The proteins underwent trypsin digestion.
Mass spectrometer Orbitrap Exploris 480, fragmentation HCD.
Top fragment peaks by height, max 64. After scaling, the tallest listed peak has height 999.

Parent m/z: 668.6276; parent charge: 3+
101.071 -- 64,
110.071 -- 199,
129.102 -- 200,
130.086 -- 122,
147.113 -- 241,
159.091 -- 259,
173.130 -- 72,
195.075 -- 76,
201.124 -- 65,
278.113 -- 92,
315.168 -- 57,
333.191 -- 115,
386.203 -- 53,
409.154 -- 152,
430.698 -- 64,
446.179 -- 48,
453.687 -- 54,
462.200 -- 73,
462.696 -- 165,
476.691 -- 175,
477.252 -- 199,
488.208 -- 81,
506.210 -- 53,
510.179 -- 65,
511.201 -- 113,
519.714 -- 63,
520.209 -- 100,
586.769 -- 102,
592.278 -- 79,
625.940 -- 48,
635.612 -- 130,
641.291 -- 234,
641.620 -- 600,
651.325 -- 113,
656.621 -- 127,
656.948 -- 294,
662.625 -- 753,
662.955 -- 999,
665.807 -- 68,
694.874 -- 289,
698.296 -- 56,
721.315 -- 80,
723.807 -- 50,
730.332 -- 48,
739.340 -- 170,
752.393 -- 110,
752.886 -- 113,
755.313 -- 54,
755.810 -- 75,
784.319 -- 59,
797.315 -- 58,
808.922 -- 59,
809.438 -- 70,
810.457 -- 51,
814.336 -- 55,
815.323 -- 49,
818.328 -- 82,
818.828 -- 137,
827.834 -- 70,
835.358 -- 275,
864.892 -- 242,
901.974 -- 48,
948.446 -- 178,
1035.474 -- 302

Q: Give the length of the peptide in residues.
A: The peptide is 18 residues long.

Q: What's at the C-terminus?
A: Lysine (K).

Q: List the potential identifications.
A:
- QM(ox)GGHFGTHSLNEDGSWK | very strong

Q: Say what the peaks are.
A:
- 101.071: a1
- 110.071: imm. H
- 129.102: y1-H2O
- 130.086: y1-NH3
- 147.113: y1
- 159.091: imm. W
- 173.130: int SL-CO
- 201.124: int SL
- 315.168: int SLN
- 333.191: y2
- 476.691: b9-NH3^2
- 477.252: y4
- 510.179: b5-NH3
- 519.714: b10-H2O^2
- 520.209: b10-NH3^2
- 586.769: y10^2
- 592.278: y5
- 625.940: y17^3
- 662.625: precursor-H2O^3
- 662.955: precursor-NH3^3
- 665.807: y12^2
- 698.296: b13-NH3^2
- 721.315: y6
- 730.332: y13-H2O^2
- 739.340: y13^2
- 755.313: b14-H2O^2
- 755.810: b14-NH3^2
- 784.319: b15-NH3^2
- 814.336: b8-H2O
- 815.323: b8-NH3
- 818.328: y7-NH3
- 827.834: b16-NH3^2
- 835.358: y7
- 864.892: y16^2
- 948.446: y8
- 1035.474: y9